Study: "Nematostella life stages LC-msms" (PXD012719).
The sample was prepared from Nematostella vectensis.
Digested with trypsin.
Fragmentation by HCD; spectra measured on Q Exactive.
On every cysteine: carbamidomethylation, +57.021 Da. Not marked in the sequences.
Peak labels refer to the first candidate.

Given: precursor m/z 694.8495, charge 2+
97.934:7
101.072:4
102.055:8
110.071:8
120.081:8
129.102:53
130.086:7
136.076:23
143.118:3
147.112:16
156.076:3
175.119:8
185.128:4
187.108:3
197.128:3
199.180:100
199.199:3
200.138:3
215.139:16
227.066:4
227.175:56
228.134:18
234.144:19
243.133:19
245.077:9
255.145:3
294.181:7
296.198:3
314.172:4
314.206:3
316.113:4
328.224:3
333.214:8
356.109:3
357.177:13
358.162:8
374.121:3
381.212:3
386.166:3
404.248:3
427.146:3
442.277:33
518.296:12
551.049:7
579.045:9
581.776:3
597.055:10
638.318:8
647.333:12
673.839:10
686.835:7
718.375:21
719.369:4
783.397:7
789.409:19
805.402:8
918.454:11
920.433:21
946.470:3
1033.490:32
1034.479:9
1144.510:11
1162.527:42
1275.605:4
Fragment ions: 102.055: immonium E, 129.102: y1-H2O, 130.086: y1-NH3, 147.112: y1, 187.108: int. VS, 199.180: a2, 215.139: int. LE-CO, 227.066: int. ED-H2O, 227.175: b2, 234.144: y2, 243.133: int. LE, 245.077: int. ED, 316.113: int. DEA, 328.224: a3, 333.214: y3, 356.109: int. EDE-H2O, 358.162: int. LED, 374.121: int. EDE, 386.166: int. AAEN, 404.248: y4, 518.296: y5, 581.776: y11^2, 638.318: y12^2, 647.333: y6, 718.375: y7, 789.409: y8, 918.454: y9, 1033.490: y10, 1144.510: y11-H2O, 1162.527: y11, 1275.605: y12
ID: ILEDEAAENAVSK
Estimated probability: 0.99
Not ruled out: nothing close
Mods: none; Elemental formula: C58H97N15O24; Theoretical neutral mass: 1387.6831 Da; Mass error: +1.0 ppm; Cleavages seen: 12 of 12; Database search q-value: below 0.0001; From protein: Outer dynein arm-docking complex subunit 4 (NEMVEDRAFT_v1g99563, A7S020); Taxon: Nematostella vectensis; Observed mass: 1387.684 Da